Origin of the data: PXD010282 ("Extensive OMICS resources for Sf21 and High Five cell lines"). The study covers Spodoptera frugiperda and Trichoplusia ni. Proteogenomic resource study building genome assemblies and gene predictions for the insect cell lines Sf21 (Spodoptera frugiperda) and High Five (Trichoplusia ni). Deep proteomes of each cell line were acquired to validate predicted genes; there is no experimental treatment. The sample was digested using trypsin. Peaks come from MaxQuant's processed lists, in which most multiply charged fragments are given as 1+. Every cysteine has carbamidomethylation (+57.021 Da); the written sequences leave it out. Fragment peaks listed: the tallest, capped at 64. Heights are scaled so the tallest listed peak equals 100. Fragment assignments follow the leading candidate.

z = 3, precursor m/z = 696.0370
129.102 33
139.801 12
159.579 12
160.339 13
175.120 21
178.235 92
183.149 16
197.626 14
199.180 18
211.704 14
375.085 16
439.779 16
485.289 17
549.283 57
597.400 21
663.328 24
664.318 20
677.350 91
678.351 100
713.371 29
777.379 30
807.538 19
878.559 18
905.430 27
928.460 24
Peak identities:
y1: 175.120
y5: 549.283
y6: 663.328
y9: 905.430
b5: 597.400
b7: 807.538
y5-CH4SO: 485.289
y7-CH4SO: 713.371
y10-CH4SO: 928.460
a2: 199.180
Candidate: IIKLEPIAESSGANNGAM[+15.9949]VR - strong, 90%
Mods: oxidation on M18 | Monoisotopic mass: 2085.0888 Da | Bonds covered: 6 of 19 | Organism: Trichoplusia ni | Measured neutral mass: 2085.089 Da | Order not fixed by the main ion series: I1-E5, P6-I7, A8-S11, G12-N14, G16-V19